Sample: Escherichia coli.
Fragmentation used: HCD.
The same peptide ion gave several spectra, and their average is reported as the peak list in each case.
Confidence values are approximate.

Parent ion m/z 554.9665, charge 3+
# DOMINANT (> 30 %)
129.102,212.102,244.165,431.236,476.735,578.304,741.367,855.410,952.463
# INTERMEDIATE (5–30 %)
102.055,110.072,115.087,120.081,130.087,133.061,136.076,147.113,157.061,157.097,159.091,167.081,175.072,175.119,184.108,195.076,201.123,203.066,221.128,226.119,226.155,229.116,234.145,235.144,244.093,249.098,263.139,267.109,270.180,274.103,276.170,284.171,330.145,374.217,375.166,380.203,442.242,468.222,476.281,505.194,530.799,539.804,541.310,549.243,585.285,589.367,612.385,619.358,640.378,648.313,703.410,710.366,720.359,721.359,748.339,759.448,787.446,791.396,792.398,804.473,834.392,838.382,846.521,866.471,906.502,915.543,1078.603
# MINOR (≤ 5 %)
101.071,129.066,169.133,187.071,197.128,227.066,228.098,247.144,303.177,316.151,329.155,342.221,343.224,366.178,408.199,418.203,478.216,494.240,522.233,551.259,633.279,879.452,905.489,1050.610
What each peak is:
mz,ion
102.055,imm(E)
120.081,imm(F)
129.102,y1-H2O
130.087,y1-NH3
136.076,imm(Y)
147.113,y1
226.155,y2-H2O
244.165,y2
329.155,b3
442.242,b4
530.799,b9-H2O++
539.804,b9++
541.310,b5
585.285,y5
612.385,a6
640.378,b6
710.366,b12++
759.448,a7
787.446,b7
915.543,b8
1050.610,a9
1078.603,b9
Ranking: {"RGDIVVFKYPEDPK": "secure"}
Elemental formula: C77H119N19O22
Calculated mass: 1661.8777 Da
Share of listed intensity explained: 26%
Backbone bonds with an ion: 9 of 13
Organism: Escherichia coli